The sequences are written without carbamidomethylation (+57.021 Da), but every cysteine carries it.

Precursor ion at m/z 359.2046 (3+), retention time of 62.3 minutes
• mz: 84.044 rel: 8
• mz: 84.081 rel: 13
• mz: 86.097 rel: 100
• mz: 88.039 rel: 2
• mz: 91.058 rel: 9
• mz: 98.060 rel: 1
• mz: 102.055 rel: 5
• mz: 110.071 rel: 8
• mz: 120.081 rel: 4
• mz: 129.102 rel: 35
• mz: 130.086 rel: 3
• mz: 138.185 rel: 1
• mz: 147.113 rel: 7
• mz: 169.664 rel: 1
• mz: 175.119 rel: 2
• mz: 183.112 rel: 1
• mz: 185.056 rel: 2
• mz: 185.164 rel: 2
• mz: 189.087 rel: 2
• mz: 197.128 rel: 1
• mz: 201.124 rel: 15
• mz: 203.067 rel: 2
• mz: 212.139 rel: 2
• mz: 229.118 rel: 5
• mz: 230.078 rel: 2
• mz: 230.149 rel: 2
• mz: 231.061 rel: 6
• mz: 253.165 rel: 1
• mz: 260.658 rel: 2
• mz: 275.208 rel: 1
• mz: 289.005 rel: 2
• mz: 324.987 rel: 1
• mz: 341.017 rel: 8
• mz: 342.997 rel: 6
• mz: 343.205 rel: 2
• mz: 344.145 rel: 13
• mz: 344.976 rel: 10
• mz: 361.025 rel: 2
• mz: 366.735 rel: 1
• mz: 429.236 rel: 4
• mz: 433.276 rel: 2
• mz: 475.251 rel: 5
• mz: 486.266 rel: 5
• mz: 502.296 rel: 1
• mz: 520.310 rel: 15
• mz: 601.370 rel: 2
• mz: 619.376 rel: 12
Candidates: {"IDDIVSGTKK": 0.99}
Formula: C46H82N12O17
Calculated monoisotopic mass: 1074.5921 Da
Precursor mass error: -0.1 ppm
Organism: Caenorhabditis elegans
Observed mass: 1074.592 Da
Order not shown by the fragments: I1-D2, G7-T8
Explained peaks:
ion	m/z
immonium K-NH3	84.08
immonium L/I	86.10
immonium D	88.04
y1-H2O+	129.10
y1-NH3+	130.09
y1+	147.11
a2+	201.12
int. DD-CO	203.07
int. TK-H2O	212.14
b2+	229.12
int. TK	230.15
int. DD	231.06
y5++	260.66
y2+	275.21
b3+	344.15
y7++	366.74
y4+	433.28
y5-H2O+	502.30
y5+	520.31
y6-H2O+	601.37
y6+	619.38

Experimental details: The sample comes from Caenorhabditis elegans. Experimental condition: material: whole animals, neuronal proteins labelled by TurboID; genotype: pkc-1(nj3) loss of function; pan-neuronal TurboID; time: young adult; extract: streptavidin-enriched proteins, total peptides. The protein sample was treated with trypsin for digestion. Run on Q Exactive HF, fragmented with HCD.